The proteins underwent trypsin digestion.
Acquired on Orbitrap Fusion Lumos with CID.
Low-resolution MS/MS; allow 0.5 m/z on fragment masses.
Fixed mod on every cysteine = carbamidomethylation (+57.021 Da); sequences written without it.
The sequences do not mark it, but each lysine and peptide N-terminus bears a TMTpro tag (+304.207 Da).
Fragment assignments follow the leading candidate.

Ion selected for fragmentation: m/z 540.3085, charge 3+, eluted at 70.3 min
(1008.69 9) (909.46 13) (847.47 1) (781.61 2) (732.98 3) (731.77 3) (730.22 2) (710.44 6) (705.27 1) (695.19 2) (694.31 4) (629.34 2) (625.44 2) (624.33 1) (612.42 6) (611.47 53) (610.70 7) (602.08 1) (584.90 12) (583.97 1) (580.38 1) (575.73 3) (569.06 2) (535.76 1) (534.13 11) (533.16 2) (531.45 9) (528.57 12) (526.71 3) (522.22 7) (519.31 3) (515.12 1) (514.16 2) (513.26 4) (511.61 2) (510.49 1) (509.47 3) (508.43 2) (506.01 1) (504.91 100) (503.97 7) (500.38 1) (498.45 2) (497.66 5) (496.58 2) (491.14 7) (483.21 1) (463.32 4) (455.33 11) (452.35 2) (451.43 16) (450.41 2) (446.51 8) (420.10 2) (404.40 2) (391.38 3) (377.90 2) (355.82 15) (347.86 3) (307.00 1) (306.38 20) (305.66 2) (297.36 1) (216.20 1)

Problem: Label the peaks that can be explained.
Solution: 504.91 [b6^2+] | 611.47 [y2] | 306.38 [y2^2+] | 451.43 [y1] | 355.82 [y3^2+] | 909.46 [b5] | 455.33 [b5^2+] | 1008.69 [b6] | 446.51 [b5-H2O^2+] | 710.44 [y3] | 612.42 [y2 iso1] | 463.32 [y5^2+] | 694.31 [b3] | 519.31 [a2] | 391.38 [b4^2+] | 781.61 [b4] | 452.35 [y1 iso1] | 695.19 [b3 iso1]

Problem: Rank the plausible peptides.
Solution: {"ELFSQVCK": "99%"}

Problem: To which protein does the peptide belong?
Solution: Ubiquitin carboxyl-terminal hydrolase 16 (USP16, Q9Y5T5), residues 280 to 287.